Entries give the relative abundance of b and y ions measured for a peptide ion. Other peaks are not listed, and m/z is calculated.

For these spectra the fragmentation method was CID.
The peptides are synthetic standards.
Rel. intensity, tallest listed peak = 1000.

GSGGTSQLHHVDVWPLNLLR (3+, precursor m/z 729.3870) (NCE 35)
638.31:1000 b13^2
914.00:859 y15^2
681.39:788 y11^2
725.47:682 y6
911.55:659 y7
588.77:400 b12^2
628.41:388 y5
1125.64:353 y9
1010.61:341 y8
363.24:329 y6^2
749.92:306 y12^2
964.53:259 y16^2
1021.55:235 y18^2
515.33:224 y4
531.26:224 b11^2
806.46:212 y13^2
456.28:188 y7^2
962.44:188 b10
688.33:177 b8
870.49:177 y14^2
993.04:165 y17^2
1006.52:165 b19^2
1275.61:141 b13
779.87:129 b15^2
825.38:118 b9
836.42:118 b16^2
949.98:118 b18^2
401.29:106 y3
481.73:94 b10^2
612.86:94 y10^2
360.15:71 b5
1176.54:71 b12
447.18:59 b6
1065.07:59 y19^2
258.17:47 y4^2
1224.71:47 y10
1461.69:47 b14
288.20:35 y2
314.71:35 y5^2
413.20:35 b9^2
505.81:35 y8^2
575.24:35 b7
893.44:35 b17^2
563.32:24 y9^2
1061.51:24 b11
259.10:12 b4
1361.77:12 y11

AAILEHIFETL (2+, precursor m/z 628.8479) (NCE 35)
563.30:1000 b10^2
1024.55:700 b9
895.50:400 b8
233.15:190 y2
748.44:180 b7
1125.59:150 b10
557.81:120 y9^2
498.29:110 b5
362.19:90 y3
1001.53:80 y8
369.25:70 b4
509.26:70 y4
512.78:70 b9^2
888.45:70 y7
593.33:40 y10^2
759.40:40 y6
256.17:30 b3
1114.61:20 y9
501.27:10 y8^2

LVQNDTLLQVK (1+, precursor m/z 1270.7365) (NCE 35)
701.46:1000 y6
1124.63:640 b10
897.50:630 b8
1025.56:580 b9
784.42:570 b7
487.32:550 y4
930.53:350 y8
1058.58:350 y9
600.41:290 y5
816.48:250 y7
671.34:210 b6
570.29:160 b5
1157.65:70 y10
374.24:60 y3
455.26:40 b4

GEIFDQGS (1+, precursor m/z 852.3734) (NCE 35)
690.31:1000 b6
747.33:600 b7
666.31:270 y6
553.23:240 y5
562.25:130 b5
406.16:80 y4
447.22:50 b4
300.16:40 b3
291.13:30 y3
795.35:30 y7

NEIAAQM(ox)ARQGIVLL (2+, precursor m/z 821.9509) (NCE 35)
699.86:1000 b13^2
756.40:670 b14^2
650.33:560 b12^2
700.41:500 y13^2
593.79:220 b11^2
1299.65:170 b12
643.87:100 y12^2
1001.48:70 b9
642.42:50 y6
798.52:40 y7
1129.54:40 b10
344.25:30 y3
627.31:30 b6
869.56:30 y8
1186.56:30 b11
1398.72:30 b13
357.18:20 b3
774.35:20 b7
845.38:20 b8
1016.59:20 y9
1144.65:20 y10
1215.69:20 y11
1286.72:20 y12
565.27:10 b10^2
1399.81:10 y13